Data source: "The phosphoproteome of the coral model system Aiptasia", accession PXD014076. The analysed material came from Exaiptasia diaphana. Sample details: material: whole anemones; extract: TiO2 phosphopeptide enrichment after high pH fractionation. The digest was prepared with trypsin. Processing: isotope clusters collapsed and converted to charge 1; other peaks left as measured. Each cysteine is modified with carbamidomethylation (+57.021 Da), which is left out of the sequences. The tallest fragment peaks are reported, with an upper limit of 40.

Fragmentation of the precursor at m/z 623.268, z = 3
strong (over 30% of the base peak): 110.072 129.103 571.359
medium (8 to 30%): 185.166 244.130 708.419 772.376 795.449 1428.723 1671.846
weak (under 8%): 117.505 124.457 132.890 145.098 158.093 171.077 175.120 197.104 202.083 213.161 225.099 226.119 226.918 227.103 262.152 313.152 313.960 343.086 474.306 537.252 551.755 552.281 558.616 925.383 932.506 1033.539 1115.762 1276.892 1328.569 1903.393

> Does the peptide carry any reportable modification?
Yes, report phosphorylation on S3 and phosphorylation on S6.

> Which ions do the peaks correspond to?
- y(1) +R, 175.120
- y(2) +S, 262.152
- y(4) +VL, 474.306
- y(5) +P, 571.359
- y(6) +H, 708.419
- y(7) +S, 795.449
- y(8) +H, 932.506
- b(2) +KD, 244.130
- y(1)-NH3, 158.093
- b(2)-H2O, 226.119
- b(2)-NH3, 227.103
- b(3)-H3PO4, 313.152
- internal VL-CO, 185.166
- internal HS-CO, 197.104
- internal VL, 213.161
- internal HS, 225.099
- imm H, 110.072

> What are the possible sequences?
KDS(ph)QMS(ph)VHSHPVLSR [99%]

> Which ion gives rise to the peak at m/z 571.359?
m/z 571.359 is due to y(5), that is, the last 5 residues (PVLSR), charge 1+.

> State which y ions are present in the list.
y1, y2, y4, y5, y6, y7 and y8.